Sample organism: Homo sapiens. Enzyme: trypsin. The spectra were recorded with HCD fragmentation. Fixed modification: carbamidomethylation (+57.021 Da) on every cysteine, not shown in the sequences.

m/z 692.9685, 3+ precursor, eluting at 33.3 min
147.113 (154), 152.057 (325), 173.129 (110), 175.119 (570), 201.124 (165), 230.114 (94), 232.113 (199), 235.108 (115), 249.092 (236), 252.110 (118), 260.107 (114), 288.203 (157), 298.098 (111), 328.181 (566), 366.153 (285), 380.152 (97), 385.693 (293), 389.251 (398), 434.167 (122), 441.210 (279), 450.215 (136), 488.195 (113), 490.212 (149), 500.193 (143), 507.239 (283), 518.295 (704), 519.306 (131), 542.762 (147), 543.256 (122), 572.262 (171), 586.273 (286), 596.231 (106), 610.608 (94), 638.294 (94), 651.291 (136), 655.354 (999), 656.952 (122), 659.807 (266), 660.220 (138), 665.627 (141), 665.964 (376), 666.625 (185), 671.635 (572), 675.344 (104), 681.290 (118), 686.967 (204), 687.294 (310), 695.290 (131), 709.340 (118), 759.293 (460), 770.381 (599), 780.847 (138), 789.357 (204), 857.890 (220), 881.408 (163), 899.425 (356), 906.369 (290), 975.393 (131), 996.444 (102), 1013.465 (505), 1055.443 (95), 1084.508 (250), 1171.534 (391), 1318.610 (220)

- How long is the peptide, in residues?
  A total of 17 residues.

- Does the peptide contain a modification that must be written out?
  Yes. Modification(s): oxidation on M1.

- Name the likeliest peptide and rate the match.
  M(ox)TNHCVFSANEDHETIR [firm]

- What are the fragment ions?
  175.119 (y1) | 288.203 (y2) | 389.251 (y3) | 518.295 (y4) | 655.354 (y5) | 328.181 (y5 2+) | 770.381 (y6) | 385.693 (y6 2+) | 899.425 (y7) | 450.215 (y7 2+) | 1013.465 (y8) | 507.239 (y8 2+) | 1084.508 (y9) | 542.762 (y9 2+) | 1171.534 (y10) | 586.273 (y10 2+) | 1318.610 (y11) | 659.807 (y11 2+) | 709.340 (y12 2+) | 789.357 (y13 2+) | 857.890 (y14 2+) | 572.262 (y14 3+) | 249.092 (b2) | 500.193 (b4) | 660.220 (b5) | 759.293 (b6) | 380.152 (b6 2+) | 906.369 (b7) | 881.408 (y7-H2O) | 441.210 (y7-H2O 2+) | 996.444 (y8-NH3) | 651.291 (y11-NH3 2+) | 780.847 (y13-NH3 2+) | 596.231 (b5-CH4SO) | 695.290 (b6-CH4SO) | 975.393 (b8-H2O) | 488.195 (b8-H2O 2+) | 671.635 (p-CH4SO 3+) | 686.967 (p-H2O 3+) | 687.294 (p-NH3 3+) | 232.113 (int(CV-CO)) | 235.108 (int(FS)) | 252.110 (int(NH)) | 260.107 (int(CV)) | 298.098 (int(HC))